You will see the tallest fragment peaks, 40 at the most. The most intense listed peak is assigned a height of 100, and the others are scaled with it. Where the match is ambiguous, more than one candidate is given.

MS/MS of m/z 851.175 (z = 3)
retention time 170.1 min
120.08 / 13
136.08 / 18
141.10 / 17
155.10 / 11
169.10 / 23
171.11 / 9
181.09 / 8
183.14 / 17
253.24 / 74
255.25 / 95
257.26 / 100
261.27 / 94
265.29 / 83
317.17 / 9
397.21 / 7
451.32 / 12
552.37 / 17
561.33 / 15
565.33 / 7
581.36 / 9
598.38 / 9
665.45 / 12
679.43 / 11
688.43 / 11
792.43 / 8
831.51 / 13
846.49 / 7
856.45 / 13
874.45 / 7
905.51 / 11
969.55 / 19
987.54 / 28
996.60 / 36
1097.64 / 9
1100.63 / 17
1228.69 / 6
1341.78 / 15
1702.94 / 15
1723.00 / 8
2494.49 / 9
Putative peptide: [TMTpro]-QQPESLLQLLTPAYITK[TMTpro]
How sure: 99%
Mods: a TMTpro tag on the N-terminus and a TMTpro tag on K17
Monoisotopic mass: 2550.4918 Da
Share of listed intensity explained: 23%
Backbone bonds with an ion: 11 of 16
Identified fragments:
451.32: y1
552.37: y2
665.45: y3
996.60: y6
1097.64: y7
561.33: b2
874.45: b5
987.54: b6
1100.63: b7
1228.69: b8
1341.78: b9
856.45: b5-H2O
136.08: immonium Y

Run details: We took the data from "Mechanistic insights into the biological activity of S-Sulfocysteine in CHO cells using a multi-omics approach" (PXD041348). Source organism: Cricetulus griseus. Recorded for this sample: run type: fraction series; strain: CHO-K1 GS; material: cells; extract: tryptic peptides, high pH reversed-phase fraction; fraction: fraction 4. The digest was prepared with trypsin. Mass spectrometer: timsTOF Pro.